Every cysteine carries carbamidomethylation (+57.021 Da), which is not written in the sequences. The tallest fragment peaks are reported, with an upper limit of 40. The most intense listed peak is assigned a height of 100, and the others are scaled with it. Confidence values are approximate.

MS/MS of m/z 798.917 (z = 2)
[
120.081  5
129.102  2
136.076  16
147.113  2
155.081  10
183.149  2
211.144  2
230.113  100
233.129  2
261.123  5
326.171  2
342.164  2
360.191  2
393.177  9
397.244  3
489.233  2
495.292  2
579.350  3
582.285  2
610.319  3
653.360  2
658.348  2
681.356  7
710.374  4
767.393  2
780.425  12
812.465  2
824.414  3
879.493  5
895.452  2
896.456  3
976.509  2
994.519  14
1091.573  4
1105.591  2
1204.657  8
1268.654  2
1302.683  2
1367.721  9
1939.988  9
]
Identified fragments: [(230.113, "y3 +PGG"), (393.177, "y4 +Y"), (495.292, "b6"), (681.356, "b8 +GE"), (780.425, "b9 +V"), (879.493, "b10 +V"), (994.519, "b11 +D"), (1091.573, "b12 +P"), (1204.657, "b13 +L"), (1367.721, "b14 +Y"), (976.509, "b11-H2O"), (653.360, "a8"), (155.081, "int. GP"), (183.149, "int. PL-CO"), (211.144, "int. PL"), (233.129, "int. YP-CO"), (261.123, "int. YP"), (326.171, "int. DPL"), (489.233, "int. DPLY"), (136.076, "imm(Y)")]
Hits: {"VAGGPLGEVVDPLYPGG": "99%"}
Modifications: none
Calculated mass: 1595.8195 Da
Bond coverage: 8 of 16

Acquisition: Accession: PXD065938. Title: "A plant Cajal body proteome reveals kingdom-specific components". Material from Nicotiana benthamiana was analysed. Conditions of this sample: material: leaf nuclear fractions and isolated Cajal bodies; extract: fluorescence-activated sorted nuclei and particles, crosslink reversed; method: label-free, Orbitrap Exploris 480, top20 HCD; pooled peak list. Cleaved with trypsin. Where isotope peaks gave a fragment's charge, it was converted to its singly charged m/z.